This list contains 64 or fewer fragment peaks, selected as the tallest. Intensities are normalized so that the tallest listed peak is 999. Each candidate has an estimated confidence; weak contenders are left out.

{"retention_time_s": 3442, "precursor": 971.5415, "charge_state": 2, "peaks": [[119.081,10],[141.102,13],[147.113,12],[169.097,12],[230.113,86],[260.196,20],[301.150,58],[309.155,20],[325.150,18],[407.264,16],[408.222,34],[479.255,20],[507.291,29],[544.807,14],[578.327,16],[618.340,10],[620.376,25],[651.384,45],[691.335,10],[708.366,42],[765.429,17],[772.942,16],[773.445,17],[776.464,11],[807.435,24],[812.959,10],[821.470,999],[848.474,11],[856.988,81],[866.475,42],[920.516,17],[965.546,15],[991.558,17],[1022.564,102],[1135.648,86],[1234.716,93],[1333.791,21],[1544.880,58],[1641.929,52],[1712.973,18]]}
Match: TQAPPNVVLGVTNPFFIK
Reliability: 99%
Formula: C92H144N22O24 | Precursor mass error: -2.0 ppm | Matched intensity: 94% | Bonds covered: 14 of 17
Labelled peaks:
m/z 147.113: y1
m/z 260.196: y2
m/z 407.264: y3
m/z 651.384: y5
m/z 765.429: y6
m/z 866.475: y7
m/z 965.546: y8
m/z 1022.564: y9
m/z 1135.648: y10
m/z 1234.716: y11
m/z 1333.791: y12
m/z 1544.880: y14
m/z 772.942: y14++
m/z 1641.929: y15
m/z 821.470: y15++
m/z 1712.973: y16
m/z 856.988: y16++
m/z 230.113: b2
m/z 301.150: b3
m/z 708.366: b7
m/z 807.435: b8
m/z 920.516: b9
m/z 812.959: y15-NH3++
m/z 691.335: b7-NH3
m/z 141.102: int. AP-CO
m/z 169.097: int. AP
m/z 309.155: int. PPN
m/z 408.222: int. PPNV
m/z 507.291: int. PPNVV
m/z 620.376: int. PPNVVL
m/z 773.445: y14++ M+1

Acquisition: The sample: run type: standard. Precursors were fragmented using HCD. Sample: chemically synthesised peptides.